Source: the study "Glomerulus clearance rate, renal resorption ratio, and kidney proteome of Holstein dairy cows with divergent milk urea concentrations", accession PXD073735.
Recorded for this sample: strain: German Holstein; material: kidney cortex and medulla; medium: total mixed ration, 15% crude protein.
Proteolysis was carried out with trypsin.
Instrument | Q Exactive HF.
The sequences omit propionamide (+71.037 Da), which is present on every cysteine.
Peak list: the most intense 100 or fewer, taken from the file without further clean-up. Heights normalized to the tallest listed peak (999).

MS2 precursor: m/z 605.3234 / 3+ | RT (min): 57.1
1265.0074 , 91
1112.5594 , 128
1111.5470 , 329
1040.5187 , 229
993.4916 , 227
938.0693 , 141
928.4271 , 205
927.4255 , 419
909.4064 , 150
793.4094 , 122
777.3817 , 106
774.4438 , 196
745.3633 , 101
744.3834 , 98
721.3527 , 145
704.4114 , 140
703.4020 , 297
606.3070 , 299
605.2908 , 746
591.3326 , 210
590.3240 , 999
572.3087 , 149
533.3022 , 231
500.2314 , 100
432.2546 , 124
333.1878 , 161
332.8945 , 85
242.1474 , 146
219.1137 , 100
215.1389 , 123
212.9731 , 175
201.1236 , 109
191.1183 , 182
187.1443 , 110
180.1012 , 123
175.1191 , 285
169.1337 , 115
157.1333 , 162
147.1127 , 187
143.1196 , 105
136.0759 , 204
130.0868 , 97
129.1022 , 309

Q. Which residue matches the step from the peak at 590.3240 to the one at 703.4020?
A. The distance between the peaks is 113.0780, which fits the residue mass of leucine or isoleucine (L/I), 113.0841.

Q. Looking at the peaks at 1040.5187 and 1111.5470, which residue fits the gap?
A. A residue mass of 71.0371, that of alanine (A), matches the observed gap of 71.0283.

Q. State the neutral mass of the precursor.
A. (m/z − 1.00728) × 3 = 1812.948 Da.

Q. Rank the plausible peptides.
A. SAGFHPSGSVLAIGTVTGR
Chance of being right: 99%

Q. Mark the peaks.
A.
175.1191	y1
201.1236	internal TV
242.1474	internal AIG
333.1878	y3
432.2546	y4
500.2314	b5
533.3022	y5
572.3087	y6-H2O
590.3240	y6
591.3326	y6 isotope
703.4020	y7
704.4114	y7 isotope
774.4438	y8
909.4064	b10-H2O
927.4255	b10
928.4271	b10 isotope
1040.5187	b11
1111.5470	b12
1112.5594	b12 isotope

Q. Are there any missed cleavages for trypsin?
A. No missed cleavages.

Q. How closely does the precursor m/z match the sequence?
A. From the calculated m/z, 605.3234, an error of +0.1 ppm follows.

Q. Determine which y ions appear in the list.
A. y1, y3, y4, y5, y6, y7 and y8.

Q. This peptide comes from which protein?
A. EMAP like 2 (EML2, A0A3Q1LJU5), residues 558 to 576.